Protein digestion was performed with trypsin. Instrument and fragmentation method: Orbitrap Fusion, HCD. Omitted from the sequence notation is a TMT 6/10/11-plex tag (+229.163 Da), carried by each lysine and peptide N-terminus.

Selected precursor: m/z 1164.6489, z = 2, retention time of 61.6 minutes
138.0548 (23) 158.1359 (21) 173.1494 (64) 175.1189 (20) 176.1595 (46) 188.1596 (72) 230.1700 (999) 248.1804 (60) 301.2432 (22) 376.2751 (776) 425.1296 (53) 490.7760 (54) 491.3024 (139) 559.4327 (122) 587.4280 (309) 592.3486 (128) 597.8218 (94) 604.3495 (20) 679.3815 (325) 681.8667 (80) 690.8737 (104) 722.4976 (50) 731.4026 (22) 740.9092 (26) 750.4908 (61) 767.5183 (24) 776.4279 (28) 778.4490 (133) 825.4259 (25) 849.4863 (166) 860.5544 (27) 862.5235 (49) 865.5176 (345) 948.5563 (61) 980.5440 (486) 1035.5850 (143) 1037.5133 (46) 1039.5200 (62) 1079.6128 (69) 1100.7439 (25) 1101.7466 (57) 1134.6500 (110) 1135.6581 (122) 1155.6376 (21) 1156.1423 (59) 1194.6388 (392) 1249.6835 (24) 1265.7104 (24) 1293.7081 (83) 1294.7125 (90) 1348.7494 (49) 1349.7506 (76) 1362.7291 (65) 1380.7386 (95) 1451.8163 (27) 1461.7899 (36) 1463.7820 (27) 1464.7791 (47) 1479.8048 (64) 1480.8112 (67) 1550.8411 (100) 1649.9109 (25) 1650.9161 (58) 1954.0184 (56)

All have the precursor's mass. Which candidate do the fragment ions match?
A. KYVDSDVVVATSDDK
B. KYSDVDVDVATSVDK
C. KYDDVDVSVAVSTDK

C. A count of matched b and y ions gives 5 for A, 12 for B and 24 for C.

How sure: firm, 99%
Annotated peaks: {"230.1700": "tag ion", "376.2751": "y1", "491.3024": "y2", "559.4327": "a1", "587.4280": "b1", "592.3486": "y3", "679.3815": "y4", "681.8667": "b8-H2O 2+", "690.8737": "b8 2+", "722.4976": "a2", "731.4026": "b9-H2O 2+", "750.4908": "b2", "778.4490": "y5", "849.4863": "y6", "865.5176": "b3", "948.5563": "y7", "980.5440": "b4", "1035.5850": "y8", "1079.6128": "b5", "1134.6500": "y9", "1135.6581": "y9 M+1", "1155.6376": "precursor-H2O 2+", "1156.1423": "precursor-NH3 2+", "1194.6388": "b6", "1249.6835": "y10", "1265.7104": "a7", "1293.7081": "b7", "1294.7125": "b7 M+1", "1348.7494": "y11", "1349.7506": "y11 M+1", "1362.7291": "b8-H2O", "1380.7386": "b8", "1451.8163": "a9", "1461.7899": "b9-H2O", "1463.7820": "y12", "1464.7791": "y12 M+1", "1479.8048": "b9", "1480.8112": "b9 M+1", "1550.8411": "b10", "1649.9109": "b11"}